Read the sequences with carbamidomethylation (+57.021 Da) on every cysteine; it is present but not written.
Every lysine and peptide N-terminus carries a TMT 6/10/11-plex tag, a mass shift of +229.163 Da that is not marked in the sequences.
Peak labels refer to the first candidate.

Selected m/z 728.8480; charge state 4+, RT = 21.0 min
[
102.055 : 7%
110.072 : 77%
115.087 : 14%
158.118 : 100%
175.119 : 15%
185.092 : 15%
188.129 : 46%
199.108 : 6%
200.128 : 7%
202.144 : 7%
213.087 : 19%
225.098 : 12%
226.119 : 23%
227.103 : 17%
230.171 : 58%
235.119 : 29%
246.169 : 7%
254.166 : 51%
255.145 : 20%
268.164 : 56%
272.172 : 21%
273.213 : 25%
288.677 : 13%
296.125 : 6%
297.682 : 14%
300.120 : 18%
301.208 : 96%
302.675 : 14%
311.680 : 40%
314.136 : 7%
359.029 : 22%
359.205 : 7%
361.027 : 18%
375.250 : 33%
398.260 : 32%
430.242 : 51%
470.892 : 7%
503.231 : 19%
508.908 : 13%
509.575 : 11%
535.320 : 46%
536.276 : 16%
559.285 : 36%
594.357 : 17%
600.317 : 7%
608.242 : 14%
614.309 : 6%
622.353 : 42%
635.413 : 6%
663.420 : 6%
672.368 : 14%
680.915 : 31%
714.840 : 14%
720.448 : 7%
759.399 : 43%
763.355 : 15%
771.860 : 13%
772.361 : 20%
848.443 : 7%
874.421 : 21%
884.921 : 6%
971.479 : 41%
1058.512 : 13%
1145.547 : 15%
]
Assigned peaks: 175.12 is y1 | 272.17 is y2 | 359.21 is y3 | 430.24 is y4 | 559.29 is y5 | 672.37 is y6 | 759.40 is y7 | 874.42 is y8 | 971.48 is y9 | 1058.51 is y10 | 1145.55 is y11 | 301.21 is b1 | 398.26 is b2 | 535.32 is b3 | 268.16 is b3++ | 622.35 is b4 | 311.68 is b4++ | 848.44 is b6 | 714.84 is b12++ | 771.86 is b13++ | 255.15 is y2-NH3 | 302.68 is b4-H2O++ | 536.28 is b9-H2O++ | 763.36 is b13-NH3++ | 273.21 is a1 | 594.36 is a4 | 185.09 is int SP | 199.11 is int PE-CO | 213.09 is int PD | 225.10 is int HS | 226.12 is int PQ | 227.10 is int PE | 235.12 is int PH | 296.13 is int SPE-H2O | 300.12 is int SPD | 314.14 is int SPE | 608.24 is int PGHSDN | 102.06 is imm E | 110.07 is imm H | 230.17 is intact tag | 772.36 is b13++ isotope
Top hit: APHSPESPGHSDNPQSSPDSLEASPR, probability 99%
Calculated monoisotopic mass: 2911.3535 Da; Mass error: +3.2 ppm; Bonds covered: 18 of 25; Protein: PGC-1 and ERR-induced regulator in muscle protein 1 (Perm1, Q149B8); Species: Mus musculus; Measured neutral mass: 2911.363 Da; Order taken from the database: P5-E6, S7-D12, P14-Q15

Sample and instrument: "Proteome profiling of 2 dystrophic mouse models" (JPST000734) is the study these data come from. Source organism: Mus musculus. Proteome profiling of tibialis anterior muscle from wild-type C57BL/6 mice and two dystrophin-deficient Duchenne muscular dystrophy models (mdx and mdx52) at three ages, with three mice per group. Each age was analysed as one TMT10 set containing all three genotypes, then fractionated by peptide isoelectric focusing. Experimental condition: strain: C57BL/6 background; material: tibialis anterior muscle; health: mixed: healthy and Duchenne muscular dystrophy models; time: 16 weeks of age; multiplexed genotypes: wild type, mdx, mdx52 (3 mice each); fraction: IEF fraction 61. Proteolysis: trypsin. Run on Q Exactive, fragmented with HCD.